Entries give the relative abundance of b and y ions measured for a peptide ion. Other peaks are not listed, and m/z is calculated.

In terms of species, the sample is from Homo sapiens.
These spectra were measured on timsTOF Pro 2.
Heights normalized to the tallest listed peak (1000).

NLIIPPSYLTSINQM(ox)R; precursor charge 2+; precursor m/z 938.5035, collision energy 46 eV
228.134/766 [b2]
341.218/459 [b3]
454.302/1000 [b4]
978.504/567 [y8]
1141.567/432 [y9]
1422.705/469 [y12]

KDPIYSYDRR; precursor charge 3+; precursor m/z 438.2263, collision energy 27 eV
331.220/821 [y2]
446.247/528 [y3]
454.266/802 [b4]
486.749/509 [y7^2]
535.275/1000 [y8^2]
592.788/792 [y9^2]
696.342/443 [y5]
859.406/651 [y6]
972.490/538 [y7]

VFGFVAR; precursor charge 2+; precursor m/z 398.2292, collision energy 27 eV
304.166/571 [b3]
345.224/946 [y3]
451.234/473 [b4]
549.314/339 [y5]
550.302/669 [b5]
696.383/1000 [y6]

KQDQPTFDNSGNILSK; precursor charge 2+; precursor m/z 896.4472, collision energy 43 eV
500.246/603 [b4]
597.299/735 [b5]
718.409/162 [y7]
832.452/941 [y8]
960.442/809 [b8]
1094.548/323 [y10]
1292.648/309 [y12]
1332.582/1000 [b12]
1420.707/662 [y13]
1445.666/809 [b13]
1558.750/721 [b14]
1645.782/368 [b15]

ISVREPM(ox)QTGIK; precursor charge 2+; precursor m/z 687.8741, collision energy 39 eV
260.197/444 [y2]
317.218/611 [y3]
418.266/400 [y4]
456.293/461 [b4]
546.325/300 [y5]
585.336/1000 [b5]
682.388/372 [b6]
790.413/272 [y7]
829.424/328 [b7]
919.455/272 [y8]
957.482/539 [b8]
1058.530/278 [b9]
1075.556/233 [y9]
1115.551/317 [b10]
1228.635/261 [b11]
1261.657/244 [y11]

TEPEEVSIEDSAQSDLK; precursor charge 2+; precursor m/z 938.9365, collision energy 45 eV
231.098/1000 [b2]
586.235/573 [b5]
661.352/896 [y6]
772.336/781 [b7]
863.411/635 [y8]
992.453/542 [y9]
1105.537/240 [y10]
1192.569/708 [y11]
1420.680/542 [y13]